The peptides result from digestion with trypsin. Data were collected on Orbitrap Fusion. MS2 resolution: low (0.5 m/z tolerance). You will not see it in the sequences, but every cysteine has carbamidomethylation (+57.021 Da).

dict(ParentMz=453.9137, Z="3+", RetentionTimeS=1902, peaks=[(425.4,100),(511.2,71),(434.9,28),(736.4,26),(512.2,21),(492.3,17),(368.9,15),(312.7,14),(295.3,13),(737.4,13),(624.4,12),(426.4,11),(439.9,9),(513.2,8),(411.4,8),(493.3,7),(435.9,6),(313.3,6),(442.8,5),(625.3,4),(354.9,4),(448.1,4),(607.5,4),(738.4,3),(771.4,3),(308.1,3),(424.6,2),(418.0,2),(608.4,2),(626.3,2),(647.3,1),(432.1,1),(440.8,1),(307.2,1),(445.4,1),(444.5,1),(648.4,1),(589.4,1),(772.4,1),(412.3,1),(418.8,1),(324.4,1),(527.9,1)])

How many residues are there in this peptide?
12 residues in total.

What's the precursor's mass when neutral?
1358.719 Da, from (m/z − 1.00728) × 3.

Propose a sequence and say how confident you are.
HLGLAPFLGFCK [0.99]

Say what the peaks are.
y4 at 511.2, y5 at 624.4, y5²⁺ at 312.7, y6 at 771.4, y7²⁺ at 434.9, b3 at 308.1, b5 at 492.3, b6²⁺ at 295.3, b7 at 736.4, b7²⁺ at 368.9, b8²⁺ at 425.4, b11²⁺ at 607.5, y4 isotope at 512.2, y5 isotope at 625.3, b7 isotope at 737.4, y6 isotope at 772.4

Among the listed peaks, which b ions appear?
b3, b5, b6, b7, b8 and b11.

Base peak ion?
m/z 425.4 is assigned as b8²⁺, that is, the first 8 residues (HLGLAPFL), charge 2+.

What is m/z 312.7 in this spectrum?
The peak at m/z 312.7 comes from y5²⁺, that is, the last 5 residues (LGFCK), charge 2+.